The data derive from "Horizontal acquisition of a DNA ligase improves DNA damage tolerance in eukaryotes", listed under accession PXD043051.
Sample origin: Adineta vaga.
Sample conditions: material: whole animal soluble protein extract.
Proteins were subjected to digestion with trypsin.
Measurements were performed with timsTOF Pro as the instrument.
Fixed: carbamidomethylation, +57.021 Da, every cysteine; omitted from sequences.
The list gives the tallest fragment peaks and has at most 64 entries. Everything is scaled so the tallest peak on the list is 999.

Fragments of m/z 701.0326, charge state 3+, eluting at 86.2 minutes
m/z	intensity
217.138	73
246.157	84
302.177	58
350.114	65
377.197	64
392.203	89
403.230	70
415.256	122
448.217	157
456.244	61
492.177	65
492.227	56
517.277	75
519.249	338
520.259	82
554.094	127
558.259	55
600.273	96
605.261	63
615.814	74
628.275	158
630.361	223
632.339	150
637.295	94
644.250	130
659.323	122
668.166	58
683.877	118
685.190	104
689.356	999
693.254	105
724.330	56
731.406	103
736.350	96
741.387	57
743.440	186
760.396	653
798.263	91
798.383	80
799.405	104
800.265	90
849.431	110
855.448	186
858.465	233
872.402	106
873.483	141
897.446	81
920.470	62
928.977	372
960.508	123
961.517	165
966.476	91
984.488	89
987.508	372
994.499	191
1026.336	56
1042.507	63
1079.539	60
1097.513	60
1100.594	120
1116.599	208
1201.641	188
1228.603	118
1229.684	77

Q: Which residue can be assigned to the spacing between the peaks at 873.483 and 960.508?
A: Gap of 87.025 observed, consistent with residue mass 87.032 for serine (S).

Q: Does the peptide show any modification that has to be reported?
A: The answer is no.

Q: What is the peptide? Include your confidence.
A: IMFIDDHIGVSIAGLASDAR (near certain, 99%)

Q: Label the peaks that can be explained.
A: 217.14 [a(2)+], 246.16 [y(2)+], 392.20 [b(3)+], 448.22 [y(4)+], 519.25 [y(5)+], 632.34 [y(6)+], 683.88 [y(14)++], 689.36 [y(7)+], 741.39 [y(15)++], 760.40 [y(8)+], 855.45 [y(17)++], 872.40 [b(7)+], 873.48 [y(9)+], 920.47 [y(18)-NH3++], 928.98 [y(18)++], 960.51 [y(10)+], 994.50 [y(19)++], 1042.51 [b(9)+], 1116.60 [y(12)+], 1228.60 [b(11)+], 1229.68 [y(13)+]

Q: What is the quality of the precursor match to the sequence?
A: theoretical_mz=701.0297; error=+4.1 ppm.

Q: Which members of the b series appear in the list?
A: b3, b7, b9 and b11.

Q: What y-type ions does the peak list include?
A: y2, y4, y5, y6, y7, y8, y9, y10, y12, y13, y14, y15, y17, y18 and y19.